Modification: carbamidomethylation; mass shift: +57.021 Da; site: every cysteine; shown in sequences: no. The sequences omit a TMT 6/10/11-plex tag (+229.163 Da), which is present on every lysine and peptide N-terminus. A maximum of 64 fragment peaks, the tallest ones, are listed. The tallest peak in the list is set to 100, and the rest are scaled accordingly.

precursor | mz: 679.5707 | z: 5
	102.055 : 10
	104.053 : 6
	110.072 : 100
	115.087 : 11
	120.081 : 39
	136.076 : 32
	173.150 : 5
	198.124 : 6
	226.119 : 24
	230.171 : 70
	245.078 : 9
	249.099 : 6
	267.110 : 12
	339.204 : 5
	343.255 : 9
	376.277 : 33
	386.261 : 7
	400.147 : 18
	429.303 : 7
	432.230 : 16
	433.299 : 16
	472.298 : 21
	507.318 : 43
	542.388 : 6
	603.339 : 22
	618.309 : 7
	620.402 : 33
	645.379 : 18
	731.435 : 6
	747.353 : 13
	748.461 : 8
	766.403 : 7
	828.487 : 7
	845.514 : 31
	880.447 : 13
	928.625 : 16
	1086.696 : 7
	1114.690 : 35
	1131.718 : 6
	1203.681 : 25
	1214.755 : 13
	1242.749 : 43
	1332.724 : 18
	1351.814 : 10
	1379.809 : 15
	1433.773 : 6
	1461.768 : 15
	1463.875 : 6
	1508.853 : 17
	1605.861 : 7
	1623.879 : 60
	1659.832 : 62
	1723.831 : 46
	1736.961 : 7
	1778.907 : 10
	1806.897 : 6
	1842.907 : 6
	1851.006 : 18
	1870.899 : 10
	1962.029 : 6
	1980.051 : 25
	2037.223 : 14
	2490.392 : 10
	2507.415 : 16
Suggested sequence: IIKDGEQHEDLNEVAKLFNIHED
Confidence in the match: 99%
Calculated monoisotopic mass: 3392.8185 Da; Protein match: Apoptosis-inducing factor 1, mitochondrial (AIFM1, O95831); Position in protein: 591-613; Neutral mass: 3392.817 Da; Order not fixed by the main ion series: I2-D4, G5-E6, V14-K16, L17-I20, H21-D23
What each peak is:
	102.055 : 10 imm. E
	104.053 : 6 unassigned
	110.072 : 100 imm. H
	115.087 : 11 unassigned
	120.081 : 39 imm. F
	136.076 : 32 unassigned
	173.150 : 5 unassigned
	198.124 : 6 unassigned
	226.119 : 24 unassigned
	230.171 : 70 whole tag
	245.078 : 9 y_2-H2O+
	249.099 : 6 unassigned
	267.110 : 12 unassigned
	339.204 : 5 unassigned
	343.255 : 9 b_1+
	376.277 : 33 unassigned
	386.261 : 7 unassigned
	400.147 : 18 y_3+
	429.303 : 7 unassigned
	432.230 : 16 unassigned
	433.299 : 16 unassigned
	472.298 : 21 unassigned
	507.318 : 43 unassigned
	542.388 : 6 int AKL
	603.339 : 22 unassigned
	618.309 : 7 unassigned
	620.402 : 33 unassigned
	645.379 : 18 unassigned
	731.435 : 6 unassigned
	747.353 : 13 unassigned
	748.461 : 8 unassigned
	766.403 : 7 unassigned
	828.487 : 7 unassigned
	845.514 : 31 unassigned
	880.447 : 13 unassigned
	928.625 : 16 b_4+
	1086.696 : 7 a_6+
	1114.690 : 35 b_6+
	1131.718 : 6 unassigned
	1203.681 : 25 unassigned
	1214.755 : 13 a_7+
	1242.749 : 43 b_7+
	1332.724 : 18 unassigned
	1351.814 : 10 a_8+
	1379.809 : 15 b_8+
	1433.773 : 6 unassigned
	1461.768 : 15 unassigned
	1463.875 : 6 unassigned
	1508.853 : 17 b_9+
	1605.861 : 7 b_10-H2O+
	1623.879 : 60 b_10+
	1659.832 : 62 unassigned
	1723.831 : 46 unassigned
	1736.961 : 7 b_11+
	1778.907 : 10 unassigned
	1806.897 : 6 unassigned
	1842.907 : 6 unassigned
	1851.006 : 18 b_12+
	1870.899 : 10 unassigned
	1962.029 : 6 b_13-H2O+
	1980.051 : 25 b_13+
	2037.223 : 14 unassigned
	2490.392 : 10 b_16-NH3+
	2507.415 : 16 b_16+

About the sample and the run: This one is from Homo sapiens. The sample: strain: iPSC line with NKX2-1 GFP and SFTPC tdTomato reporters; material: iPSC-derived alveolar epithelial type 2 cells; genotype: doxycycline-inducible KRAS G12D in AAVS1; extract: whole proteome; tmt mix: doxycycline vs vehicle. Digestion enzyme: trypsin. Acquisition was done on Q Exactive HF-X. Fragment m/z values are singly charged equivalents where a charge could be assigned, and as recorded otherwise.